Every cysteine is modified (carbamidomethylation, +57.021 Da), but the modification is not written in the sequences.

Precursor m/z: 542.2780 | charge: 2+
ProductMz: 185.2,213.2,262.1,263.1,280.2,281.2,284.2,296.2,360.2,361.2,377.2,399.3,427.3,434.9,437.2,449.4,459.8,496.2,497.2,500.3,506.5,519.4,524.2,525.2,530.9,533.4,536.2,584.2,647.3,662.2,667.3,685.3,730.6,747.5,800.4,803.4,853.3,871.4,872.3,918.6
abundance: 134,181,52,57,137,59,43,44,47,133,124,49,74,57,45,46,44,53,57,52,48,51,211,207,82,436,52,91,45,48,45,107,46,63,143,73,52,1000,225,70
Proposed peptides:
1) IVADTFRDF: 0.99
Mods: none
Chemical formula: C50H74N12O15
Explained intensity: 63%
Backbone bonds with an ion: 7 of 8
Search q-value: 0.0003
Species: Homo sapiens
Specificity: one end was not made by the enzyme
Assigned peaks: 281.2 y2 +DF, 437.2 y3 +R, 584.2 y4 +F, 685.3 y5 +T, 800.4 y6 +D, 871.4 y7 +A, 213.2 b2 +IV, 284.2 b3 +A, 399.3 b4 +D, 500.3 b5 +T, 647.3 b6 +F, 803.4 b7 +R, 918.6 b8 +D, 263.1 y2-H2O, 667.3 y5-H2O, 853.3 y7-H2O, 185.2 a2, 533.4 p-H2O²⁺, 872.3 y7 iso1

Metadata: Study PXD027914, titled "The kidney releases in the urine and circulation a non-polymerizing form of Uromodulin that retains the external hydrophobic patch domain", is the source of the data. The origin of the sample is Homo sapiens. The sample: method: Orbitrap Fusion Lumos, chymotrypsin digest, CID. Proteolysis: chymotrypsin. Precursor fragmentation: CID. The fragment scans are low resolution (about ±0.5 m/z).